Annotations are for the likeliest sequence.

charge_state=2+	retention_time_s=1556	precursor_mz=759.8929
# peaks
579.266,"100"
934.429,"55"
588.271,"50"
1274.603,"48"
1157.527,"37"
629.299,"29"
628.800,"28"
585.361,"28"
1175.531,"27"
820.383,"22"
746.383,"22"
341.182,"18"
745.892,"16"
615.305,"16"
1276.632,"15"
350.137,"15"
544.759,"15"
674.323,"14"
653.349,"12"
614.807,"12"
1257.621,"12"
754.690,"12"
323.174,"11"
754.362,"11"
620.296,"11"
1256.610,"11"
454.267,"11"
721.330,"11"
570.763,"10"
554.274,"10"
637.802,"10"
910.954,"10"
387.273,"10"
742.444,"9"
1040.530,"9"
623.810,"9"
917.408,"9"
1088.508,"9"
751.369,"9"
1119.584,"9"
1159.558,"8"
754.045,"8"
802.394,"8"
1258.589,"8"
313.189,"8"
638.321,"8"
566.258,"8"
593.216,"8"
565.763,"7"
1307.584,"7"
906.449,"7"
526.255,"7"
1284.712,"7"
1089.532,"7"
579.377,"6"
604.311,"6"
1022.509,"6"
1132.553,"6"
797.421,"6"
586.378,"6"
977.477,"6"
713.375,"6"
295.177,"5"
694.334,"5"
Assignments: 585.361 is y6 | 350.137 is b3 +YAD | 593.216 is b5 +QD | 820.383 is b7 +KV | 934.429 is b8 +N | 1088.508 is b10 +PG | 544.759 is b10 2+ | 1175.531 is b11 +S | 588.271 is b11 2+ | 1274.603 is b12 +V | 637.802 is b12 2+ | 694.334 is b13 2+ +I | 917.408 is b8-NH3 | 1157.527 is b11-H2O | 579.266 is b11-H2O 2+ | 1256.610 is b12-H2O | 628.800 is b12-H2O 2+ | 629.299 is b12-NH3 2+ | 751.369 is precursor-NH3 2+ | 341.182 is PGSV internal | 454.267 is PGSVI internal | 1257.621 is b12-H2O iso1
Top hit: YADQDKVNPGSVIL [99%]
Modifications: none
Formula: C67H107N17O23
Calculated monoisotopic mass: 1517.7726 Da
Matched intensity: 59%
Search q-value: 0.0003
Measured neutral mass: 1517.771 Da
Peptide ends: one end was not made by the enzyme

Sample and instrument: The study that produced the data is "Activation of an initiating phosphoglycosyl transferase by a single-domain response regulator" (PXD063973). The sample was taken from Myxococcus xanthus DK 1622. Experimental condition: strain: DK1622 background; material: cells. Digest: trypsin. The measurements used Orbitrap Exploris 480 as the mass spectrometer and HCD for fragmentation.